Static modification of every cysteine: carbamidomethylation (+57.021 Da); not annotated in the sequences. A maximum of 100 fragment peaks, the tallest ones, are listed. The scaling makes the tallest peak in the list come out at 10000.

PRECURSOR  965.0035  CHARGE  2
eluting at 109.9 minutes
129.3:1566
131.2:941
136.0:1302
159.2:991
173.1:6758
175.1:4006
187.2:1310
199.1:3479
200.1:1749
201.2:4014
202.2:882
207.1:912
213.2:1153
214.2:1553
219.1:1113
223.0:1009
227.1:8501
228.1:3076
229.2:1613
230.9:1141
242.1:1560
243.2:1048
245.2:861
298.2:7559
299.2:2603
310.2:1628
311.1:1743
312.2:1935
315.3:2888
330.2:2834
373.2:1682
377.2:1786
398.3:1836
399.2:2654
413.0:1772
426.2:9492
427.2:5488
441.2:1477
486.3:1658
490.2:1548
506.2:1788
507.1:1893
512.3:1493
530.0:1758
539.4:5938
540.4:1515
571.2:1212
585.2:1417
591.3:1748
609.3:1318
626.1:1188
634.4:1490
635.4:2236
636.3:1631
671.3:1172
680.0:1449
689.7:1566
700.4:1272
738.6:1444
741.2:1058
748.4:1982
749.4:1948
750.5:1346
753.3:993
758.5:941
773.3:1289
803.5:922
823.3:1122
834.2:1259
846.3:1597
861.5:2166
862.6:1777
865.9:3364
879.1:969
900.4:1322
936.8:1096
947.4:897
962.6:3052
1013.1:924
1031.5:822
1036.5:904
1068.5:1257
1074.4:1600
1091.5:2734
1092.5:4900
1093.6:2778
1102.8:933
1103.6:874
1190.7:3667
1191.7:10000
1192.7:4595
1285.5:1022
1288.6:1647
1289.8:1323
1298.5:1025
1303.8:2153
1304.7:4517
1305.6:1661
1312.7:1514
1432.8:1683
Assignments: {"y1 +R": 175.1, "y3 +AM": 377.2, "y4 +E": 506.2, "y5 +E": 635.4, "y6 +I": 748.4, "y7 +L": 861.5, "y8 +T": 962.6, "y9 +E": 1091.5, "y10 +V": 1190.7, "y11 +I": 1303.8, "b2 +TV": 201.2, "b3 +P": 298.2, "b6-NH3": 609.3, "a2": 173.1}
Best candidate: TVPEAQIVETLIEEAMR
Probability: 0.99
Modifications: none
Formula: C83H141N21O29S
Calculated monoisotopic mass: 1927.9925 Da
Mass error: -0.0 ppm
Bond coverage: 12 of 16
Protein match: 4-hydroxy-3-methylbut-2-en-1-yl diphosphate synthase (flavodoxin) (ispG, I7G6W8)
Position in protein: 349-365
Order not shown by the fragments: T1-V2, E4-Q6, A15-M16

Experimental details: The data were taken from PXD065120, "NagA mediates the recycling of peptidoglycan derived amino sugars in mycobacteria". organism=Mycolicibacterium smegmatis. Recorded for this sample: material: whole cells; medium: Middlebrook 7H9; time: mid-exponential phase (OD600 0.8); genotype: wild type. Proteins were subjected to digestion with trypsin. Acquisition instrument: Orbitrap Fusion. Low-resolution MS/MS; allow 0.5 m/z on fragment masses.